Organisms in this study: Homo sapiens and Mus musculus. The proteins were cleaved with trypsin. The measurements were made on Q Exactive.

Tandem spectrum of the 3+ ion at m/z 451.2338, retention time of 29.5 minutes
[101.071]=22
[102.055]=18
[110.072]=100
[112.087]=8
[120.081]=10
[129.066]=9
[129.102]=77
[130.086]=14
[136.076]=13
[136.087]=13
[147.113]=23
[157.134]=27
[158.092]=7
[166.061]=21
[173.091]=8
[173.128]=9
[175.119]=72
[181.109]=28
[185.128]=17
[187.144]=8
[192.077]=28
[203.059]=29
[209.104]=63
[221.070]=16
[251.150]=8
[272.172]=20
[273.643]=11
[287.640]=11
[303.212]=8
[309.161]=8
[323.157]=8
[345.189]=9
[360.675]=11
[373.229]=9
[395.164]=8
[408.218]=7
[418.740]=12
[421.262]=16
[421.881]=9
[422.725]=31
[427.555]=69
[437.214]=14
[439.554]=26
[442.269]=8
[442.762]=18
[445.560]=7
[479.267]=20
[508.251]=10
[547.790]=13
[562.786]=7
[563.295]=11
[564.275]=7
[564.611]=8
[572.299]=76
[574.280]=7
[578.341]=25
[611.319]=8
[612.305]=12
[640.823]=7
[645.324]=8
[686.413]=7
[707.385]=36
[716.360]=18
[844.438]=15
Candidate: AHGELHEQFKR (prob. 99%)
Calculated mass: 1350.6793 Da | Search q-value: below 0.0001 | Residues the ladder does not order: G3-E4, Q8-F9
Peak assignments:
[101.071]=22 Q immonium
[102.055]=18 E immonium
[110.072]=100 H immonium
[112.087]=8 R-NH3 immonium
[120.081]=10 F immonium
[129.066]=9 n/a
[129.102]=77 n/a
[130.086]=14 n/a
[136.076]=13 n/a
[136.087]=13 n/a
[147.113]=23 n/a
[157.134]=27 n/a
[158.092]=7 y(1)-NH3+
[166.061]=21 n/a
[173.091]=8 n/a
[173.128]=9 n/a
[175.119]=72 y(1)+
[181.109]=28 a(2)+
[185.128]=17 n/a
[187.144]=8 n/a
[192.077]=28 n/a
[203.059]=29 n/a
[209.104]=63 b(2)+
[221.070]=16 n/a
[251.150]=8 internal-LH
[272.172]=20 n/a
[273.643]=11 n/a
[287.640]=11 n/a
[303.212]=8 y(2)+
[309.161]=8 n/a
[323.157]=8 b(6)++
[345.189]=9 y(5)-H2O++
[360.675]=11 n/a
[373.229]=9 n/a
[395.164]=8 b(4)+
[408.218]=7 n/a
[418.740]=12 n/a
[421.262]=16 n/a
[421.881]=9 n/a
[422.725]=31 y(6)++
[427.555]=69 y(10)+++
[437.214]=14 internal-HGEL
[439.554]=26 n/a
[442.269]=8 n/a
[442.762]=18 n/a
[445.560]=7 parent-NH3+++
[479.267]=20 y(7)++
[508.251]=10 b(5)+
[547.790]=13 n/a
[562.786]=7 n/a
[563.295]=11 y(9)-H2O++
[564.275]=7 n/a
[564.611]=8 n/a
[572.299]=76 y(9)++
[574.280]=7 n/a
[578.341]=25 y(4)+
[611.319]=8 n/a
[612.305]=12 n/a
[640.823]=7 y(10)++
[645.324]=8 n/a
[686.413]=7 n/a
[707.385]=36 y(5)+
[716.360]=18 n/a
[844.438]=15 y(6)+